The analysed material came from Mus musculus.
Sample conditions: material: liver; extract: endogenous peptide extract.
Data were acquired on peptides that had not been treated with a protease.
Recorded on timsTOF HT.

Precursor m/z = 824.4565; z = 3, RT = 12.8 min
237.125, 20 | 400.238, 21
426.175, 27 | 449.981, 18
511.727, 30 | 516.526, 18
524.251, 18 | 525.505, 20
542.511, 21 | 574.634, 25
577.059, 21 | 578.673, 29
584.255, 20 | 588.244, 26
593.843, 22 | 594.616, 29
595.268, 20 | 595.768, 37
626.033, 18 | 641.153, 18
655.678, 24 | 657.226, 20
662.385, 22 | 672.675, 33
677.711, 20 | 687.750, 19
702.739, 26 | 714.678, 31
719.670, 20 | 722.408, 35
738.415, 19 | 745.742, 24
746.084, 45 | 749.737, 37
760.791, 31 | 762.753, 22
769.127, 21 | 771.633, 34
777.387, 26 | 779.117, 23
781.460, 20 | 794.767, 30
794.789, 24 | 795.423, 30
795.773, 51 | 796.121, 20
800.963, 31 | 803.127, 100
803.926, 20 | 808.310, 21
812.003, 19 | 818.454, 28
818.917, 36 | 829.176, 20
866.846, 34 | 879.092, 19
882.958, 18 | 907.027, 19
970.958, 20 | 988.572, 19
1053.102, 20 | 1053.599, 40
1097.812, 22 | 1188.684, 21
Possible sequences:
* VKQM[+15.9949]IKAQKDKEKAVYAKMFA - 50%
* VKQMIKAQKDKEKAVYAKM[+15.9949]FA - 10%
Matched peaks (best match): 237.125 (y(2)+), 593.843 (b(10)++), 722.408 (b(12)++), 988.572 (b(17)++), 803.127 (precursor-CH4SO+++), 818.454 (precursor-H2O+++)